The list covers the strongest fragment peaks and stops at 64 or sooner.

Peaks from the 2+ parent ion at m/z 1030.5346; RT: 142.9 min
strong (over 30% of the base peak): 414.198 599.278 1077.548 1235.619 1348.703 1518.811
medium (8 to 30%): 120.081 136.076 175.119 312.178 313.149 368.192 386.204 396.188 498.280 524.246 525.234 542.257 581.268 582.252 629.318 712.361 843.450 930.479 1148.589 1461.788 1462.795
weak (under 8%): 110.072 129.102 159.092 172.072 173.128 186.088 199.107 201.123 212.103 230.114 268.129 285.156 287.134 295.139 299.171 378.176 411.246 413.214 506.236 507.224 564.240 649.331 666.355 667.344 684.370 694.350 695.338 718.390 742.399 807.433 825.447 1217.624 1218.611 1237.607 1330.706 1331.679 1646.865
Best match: (fo)-LGNTQGIISAFSTIMSVHR 0.55; alternatively LGNT(fo)QGIISAFSTIMSVHR 0.10
Neutral mass: 2059.055 Da
Ion assignments (first sequence):
- immonium H, 110.072
- immonium F, 120.081
- int(GN), 172.072
- int(IS-CO), 173.128
- y(1), 175.119
- int(QG), 186.088
- b(2), 199.107
- int(IS), 201.123
- int(TQ-H2O), 212.103
- int(TQ), 230.114
- a(3), 285.156
- int(TQG), 287.134
- b(3)-H2O, 295.139
- int(QGI), 299.171
- y(2), 312.178
- b(3), 313.149
- a(4), 386.204
- b(4)-H2O, 396.188
- y(3), 411.246
- b(4), 414.198
- y(4), 498.280
- b(5)-H2O, 524.246
- b(5)-NH3, 525.234
- b(5), 542.257
- b(6)-H2O, 581.268
- b(6)-NH3, 582.252
- b(6), 599.278
- y(5), 629.318
- a(7), 684.370
- b(7)-H2O, 694.350
- b(7)-NH3, 695.338
- b(7), 712.361
- y(6), 742.399
- b(8)-H2O, 807.433
- b(8), 825.447
- y(7), 843.450
- y(8), 930.479
- y(9), 1077.548
- y(10), 1148.589
- b(12), 1217.624
- y(11), 1235.619
- y(12)-NH3, 1331.679
- y(12), 1348.703
- y(13), 1461.788
- y(13) isotope, 1462.795
- y(14), 1518.811
- y(15), 1646.865

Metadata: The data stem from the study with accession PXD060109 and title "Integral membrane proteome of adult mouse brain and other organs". The biological material was derived from Mus musculus. Recorded for this sample: genotype: wild type; material: heart; extract: integral membrane fraction (carbonate-extracted); time: adult. Digested with trypsin.